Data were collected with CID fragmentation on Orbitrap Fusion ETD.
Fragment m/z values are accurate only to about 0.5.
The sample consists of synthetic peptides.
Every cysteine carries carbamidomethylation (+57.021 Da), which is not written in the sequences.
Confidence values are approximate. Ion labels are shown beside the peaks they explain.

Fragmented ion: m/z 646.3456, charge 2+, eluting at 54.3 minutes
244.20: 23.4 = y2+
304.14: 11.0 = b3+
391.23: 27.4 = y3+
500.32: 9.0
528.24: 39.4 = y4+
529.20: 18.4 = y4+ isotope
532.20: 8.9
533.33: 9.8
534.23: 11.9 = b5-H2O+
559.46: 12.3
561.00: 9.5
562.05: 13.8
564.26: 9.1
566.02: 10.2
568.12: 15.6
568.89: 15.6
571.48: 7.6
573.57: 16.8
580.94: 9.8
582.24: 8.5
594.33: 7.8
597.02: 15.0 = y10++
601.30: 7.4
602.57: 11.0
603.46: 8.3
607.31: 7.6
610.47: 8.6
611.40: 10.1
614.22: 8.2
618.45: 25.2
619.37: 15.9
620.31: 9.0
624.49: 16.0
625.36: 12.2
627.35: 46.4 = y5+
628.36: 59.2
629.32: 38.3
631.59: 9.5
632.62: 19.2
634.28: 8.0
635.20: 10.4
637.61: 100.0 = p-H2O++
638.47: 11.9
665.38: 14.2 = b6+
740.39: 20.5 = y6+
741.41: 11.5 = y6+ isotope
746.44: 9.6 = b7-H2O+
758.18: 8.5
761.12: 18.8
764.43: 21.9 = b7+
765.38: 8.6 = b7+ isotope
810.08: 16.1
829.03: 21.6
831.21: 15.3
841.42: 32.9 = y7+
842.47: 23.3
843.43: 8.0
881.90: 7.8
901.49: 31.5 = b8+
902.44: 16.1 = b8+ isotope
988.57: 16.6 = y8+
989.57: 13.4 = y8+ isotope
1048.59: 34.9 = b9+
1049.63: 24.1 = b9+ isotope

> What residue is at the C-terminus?
Glutamine, written Q.

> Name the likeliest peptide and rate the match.
1. VGFFTLVHFPQ	99%